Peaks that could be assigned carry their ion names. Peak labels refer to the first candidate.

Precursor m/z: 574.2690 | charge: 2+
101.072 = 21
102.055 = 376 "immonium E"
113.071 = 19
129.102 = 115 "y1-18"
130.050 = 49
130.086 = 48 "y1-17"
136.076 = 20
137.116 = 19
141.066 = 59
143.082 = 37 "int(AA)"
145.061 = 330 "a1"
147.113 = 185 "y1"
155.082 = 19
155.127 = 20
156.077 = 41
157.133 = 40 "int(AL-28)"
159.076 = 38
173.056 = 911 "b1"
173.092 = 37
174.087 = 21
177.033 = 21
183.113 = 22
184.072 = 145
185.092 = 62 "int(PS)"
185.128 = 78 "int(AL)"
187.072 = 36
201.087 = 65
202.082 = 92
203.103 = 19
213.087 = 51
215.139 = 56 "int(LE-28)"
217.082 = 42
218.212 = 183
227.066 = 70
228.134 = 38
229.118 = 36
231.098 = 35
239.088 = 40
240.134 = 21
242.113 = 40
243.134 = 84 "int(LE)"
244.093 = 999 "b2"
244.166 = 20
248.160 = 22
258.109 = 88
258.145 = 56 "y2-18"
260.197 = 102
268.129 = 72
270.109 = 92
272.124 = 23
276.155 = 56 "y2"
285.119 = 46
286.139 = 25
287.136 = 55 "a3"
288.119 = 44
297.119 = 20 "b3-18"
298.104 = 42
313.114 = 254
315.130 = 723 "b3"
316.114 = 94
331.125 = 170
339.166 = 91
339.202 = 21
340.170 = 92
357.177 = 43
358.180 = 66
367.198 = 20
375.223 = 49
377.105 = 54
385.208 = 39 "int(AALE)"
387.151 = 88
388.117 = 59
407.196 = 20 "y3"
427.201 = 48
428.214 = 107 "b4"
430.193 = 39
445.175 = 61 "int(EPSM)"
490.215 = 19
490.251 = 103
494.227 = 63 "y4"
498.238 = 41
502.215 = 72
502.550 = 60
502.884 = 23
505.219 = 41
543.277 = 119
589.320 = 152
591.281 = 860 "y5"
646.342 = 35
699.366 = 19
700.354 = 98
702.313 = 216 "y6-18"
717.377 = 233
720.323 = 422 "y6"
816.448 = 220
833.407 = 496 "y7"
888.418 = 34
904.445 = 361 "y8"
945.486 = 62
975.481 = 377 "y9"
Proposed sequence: (+43.01)-EAALEPSMEK [near certain]
Chemical formula: C47H78N12O19S
Monoisotopic mass: 1146.5227 Da
Error: +0.7 ppm
Matched intensity: 62%
Protein match: Growth hormone-inducible transmembrane protein (GHITM, Q9H3K2)
Taxon: Homo sapiens
Residues whose order the peaks leave open: none

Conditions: The material is from Homo sapiens. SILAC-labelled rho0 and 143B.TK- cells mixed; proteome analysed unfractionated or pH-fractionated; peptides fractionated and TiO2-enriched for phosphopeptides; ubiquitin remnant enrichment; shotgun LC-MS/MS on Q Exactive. Sample details: material: cells; strain: 143B.TK- and its rho0 derivative (mixed); method: SILAC labelling, Q Exactive; silac mix: rho0 cells versus parental 143B.TK- cells. The protease used was trypsin. These are HCD spectra.